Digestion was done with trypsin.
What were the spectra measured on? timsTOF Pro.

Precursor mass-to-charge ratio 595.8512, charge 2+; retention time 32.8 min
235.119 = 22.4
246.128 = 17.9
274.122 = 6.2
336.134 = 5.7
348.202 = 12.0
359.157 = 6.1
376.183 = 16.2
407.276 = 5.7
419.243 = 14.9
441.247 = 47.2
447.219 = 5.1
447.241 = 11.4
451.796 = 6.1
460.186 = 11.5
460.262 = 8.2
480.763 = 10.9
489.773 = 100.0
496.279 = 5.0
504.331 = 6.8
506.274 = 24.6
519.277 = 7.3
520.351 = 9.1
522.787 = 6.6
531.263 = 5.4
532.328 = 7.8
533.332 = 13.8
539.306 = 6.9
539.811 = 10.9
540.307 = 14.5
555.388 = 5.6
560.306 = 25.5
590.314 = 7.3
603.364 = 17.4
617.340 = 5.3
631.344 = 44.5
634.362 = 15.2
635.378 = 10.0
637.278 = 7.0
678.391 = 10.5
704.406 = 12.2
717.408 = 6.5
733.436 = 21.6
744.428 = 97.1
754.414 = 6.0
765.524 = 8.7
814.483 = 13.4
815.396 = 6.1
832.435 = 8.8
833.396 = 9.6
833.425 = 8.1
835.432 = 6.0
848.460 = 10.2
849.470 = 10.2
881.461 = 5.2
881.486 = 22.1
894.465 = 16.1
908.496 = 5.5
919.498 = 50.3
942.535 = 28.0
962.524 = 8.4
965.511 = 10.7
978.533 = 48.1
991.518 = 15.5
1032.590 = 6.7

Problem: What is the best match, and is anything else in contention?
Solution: IVPHLALANDK
Confidence in the match: 99%

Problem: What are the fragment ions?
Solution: y3 376.183, y4 447.219, y5 560.306, y6 631.344, y7 744.428, y8 881.486, y8++ 441.247, y9 978.533, y9++ 489.773, y10++ 539.306, y3-NH3 359.157, y9-H2O++ 480.763, int(PH) 235.119, int(PHL) 348.202, int(PHLA) 419.243, int(PHLAL) 532.328, int(PHLALA) 603.364

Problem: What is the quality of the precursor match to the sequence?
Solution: The m/z should be 595.8482 in theory, so the error is +5.0 ppm.

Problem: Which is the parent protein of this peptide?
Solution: Ubiquitin-conjugating enzyme E2 G2 (XAT740_LOCUS16497, A0A814LGQ8, Adineta ricciae), residues 130 to 140.

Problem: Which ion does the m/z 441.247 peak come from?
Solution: The peak at m/z 441.247 comes from y8++, that is, the last 8 residues (HLALANDK), charge 2+.